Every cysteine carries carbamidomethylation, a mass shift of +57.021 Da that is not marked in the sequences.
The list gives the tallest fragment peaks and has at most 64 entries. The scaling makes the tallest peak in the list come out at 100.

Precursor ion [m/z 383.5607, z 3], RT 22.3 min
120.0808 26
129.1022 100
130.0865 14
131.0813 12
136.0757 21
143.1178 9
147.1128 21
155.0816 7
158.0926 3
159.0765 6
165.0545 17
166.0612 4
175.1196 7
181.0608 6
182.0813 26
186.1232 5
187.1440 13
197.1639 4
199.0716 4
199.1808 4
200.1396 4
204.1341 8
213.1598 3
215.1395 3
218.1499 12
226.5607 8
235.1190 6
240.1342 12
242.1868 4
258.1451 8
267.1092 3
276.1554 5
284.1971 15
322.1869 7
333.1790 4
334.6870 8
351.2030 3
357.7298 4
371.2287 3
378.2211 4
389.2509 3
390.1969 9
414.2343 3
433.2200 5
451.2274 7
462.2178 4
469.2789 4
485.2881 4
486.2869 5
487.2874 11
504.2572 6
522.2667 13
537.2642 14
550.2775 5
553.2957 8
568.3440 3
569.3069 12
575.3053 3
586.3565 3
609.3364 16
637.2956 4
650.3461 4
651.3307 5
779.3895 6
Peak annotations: 147.1128 is y1 +K | 276.1554 is y2 +E | 390.1969 is y3 +N | 537.2642 is y4 +F | 650.3461 is y5 +I | 779.3895 is y6 +E | 242.1868 is b2 +KL | 129.1022 is y1-H2O | 130.0865 is y1-NH3 | 258.1451 is y2-H2O | 120.0808 is F immonium
Peptide call: KLKEIFNEK [99%]
Modifications: none; Theoretical neutral mass: 1147.6601 Da; Protein: tRNA(Ile)-lysidine synthase (tilS, H9UAJ6); Protein positions: 395-403

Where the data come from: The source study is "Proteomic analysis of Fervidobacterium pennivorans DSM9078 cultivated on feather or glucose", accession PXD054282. Organism of origin: Fervidobacterium pennivorans DSM 9078. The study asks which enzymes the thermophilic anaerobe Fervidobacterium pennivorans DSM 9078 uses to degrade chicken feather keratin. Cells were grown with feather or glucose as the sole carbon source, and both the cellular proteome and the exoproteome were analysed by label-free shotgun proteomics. Sample details: strain: DSM 9078; genome: CP003260. Digestion: trypsin. Instrument used: Orbitrap Exploris 480.